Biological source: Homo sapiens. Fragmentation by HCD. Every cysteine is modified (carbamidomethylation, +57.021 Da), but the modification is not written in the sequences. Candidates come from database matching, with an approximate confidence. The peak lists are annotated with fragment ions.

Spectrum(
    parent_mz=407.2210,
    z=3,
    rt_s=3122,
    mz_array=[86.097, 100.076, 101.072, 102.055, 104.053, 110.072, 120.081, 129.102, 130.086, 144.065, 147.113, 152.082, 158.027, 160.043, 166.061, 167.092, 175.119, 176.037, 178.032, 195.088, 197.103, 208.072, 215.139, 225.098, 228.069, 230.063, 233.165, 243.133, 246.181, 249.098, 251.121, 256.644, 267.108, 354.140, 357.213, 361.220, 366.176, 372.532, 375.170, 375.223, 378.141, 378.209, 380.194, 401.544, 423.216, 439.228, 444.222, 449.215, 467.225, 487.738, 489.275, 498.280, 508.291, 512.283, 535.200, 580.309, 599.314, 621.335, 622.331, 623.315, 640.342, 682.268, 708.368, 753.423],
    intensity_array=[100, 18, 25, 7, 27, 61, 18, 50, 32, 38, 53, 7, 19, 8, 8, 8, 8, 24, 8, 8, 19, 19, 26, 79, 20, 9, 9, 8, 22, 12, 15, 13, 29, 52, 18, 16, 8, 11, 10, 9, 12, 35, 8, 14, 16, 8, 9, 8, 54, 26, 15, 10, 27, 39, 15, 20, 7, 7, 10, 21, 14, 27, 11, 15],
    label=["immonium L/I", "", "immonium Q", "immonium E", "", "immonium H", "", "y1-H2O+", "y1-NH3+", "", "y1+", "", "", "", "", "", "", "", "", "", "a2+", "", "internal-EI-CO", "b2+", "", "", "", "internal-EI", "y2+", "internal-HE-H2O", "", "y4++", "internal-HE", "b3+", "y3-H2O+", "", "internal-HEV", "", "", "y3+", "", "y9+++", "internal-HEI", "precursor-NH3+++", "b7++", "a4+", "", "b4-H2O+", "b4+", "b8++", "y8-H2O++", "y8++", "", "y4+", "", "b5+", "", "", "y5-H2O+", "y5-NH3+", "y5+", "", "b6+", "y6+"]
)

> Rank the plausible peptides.
SHEIIQHEVK
Confidence: 99%